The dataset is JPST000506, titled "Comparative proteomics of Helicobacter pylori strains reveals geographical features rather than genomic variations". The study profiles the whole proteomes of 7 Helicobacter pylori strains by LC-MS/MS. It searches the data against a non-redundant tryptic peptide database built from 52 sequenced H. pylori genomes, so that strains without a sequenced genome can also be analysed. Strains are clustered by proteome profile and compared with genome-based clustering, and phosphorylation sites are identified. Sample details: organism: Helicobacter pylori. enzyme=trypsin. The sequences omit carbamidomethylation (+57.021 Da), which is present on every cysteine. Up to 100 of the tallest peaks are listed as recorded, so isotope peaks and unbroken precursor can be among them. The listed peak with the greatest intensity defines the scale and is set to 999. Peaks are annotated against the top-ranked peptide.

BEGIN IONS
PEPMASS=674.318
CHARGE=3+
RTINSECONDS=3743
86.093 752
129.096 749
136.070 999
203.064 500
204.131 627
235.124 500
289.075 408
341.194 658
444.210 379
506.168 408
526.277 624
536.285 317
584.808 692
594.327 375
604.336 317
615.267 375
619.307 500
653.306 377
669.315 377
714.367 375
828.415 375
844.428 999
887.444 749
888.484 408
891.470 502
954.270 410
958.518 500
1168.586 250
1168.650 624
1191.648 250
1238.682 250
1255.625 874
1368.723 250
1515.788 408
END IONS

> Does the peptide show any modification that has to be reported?
No modifications to list.

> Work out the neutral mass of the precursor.
2019.932 Da, obtained as 3 × (m/z − 1.00728).

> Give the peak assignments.
204.131 is y2 +GK, 341.194 is y3 +H, 887.444 is y7, 444.210 is y7 2+, 536.285 is y9 2+ +IA, 1168.586 is y10 +P, 584.808 is y10 2+, 1255.625 is y11 +S, 1368.723 is y12 +L, 1515.788 is y13 +F, 844.428 is y15 2+ +GD, 203.064 is b2 +DS, 506.168 is b5 +MGD, 619.307 is y11-H2O 2+

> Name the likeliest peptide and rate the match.
DSMGDFLSPIAFDFHHGK
Match confidence: confident, 99%
Other contenders: none

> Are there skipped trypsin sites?
No.

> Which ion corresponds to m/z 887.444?
m/z 887.444 represents y7, namely the last 7 residues (FDFHHGK), charge 1+.

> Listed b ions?
b2 and b5.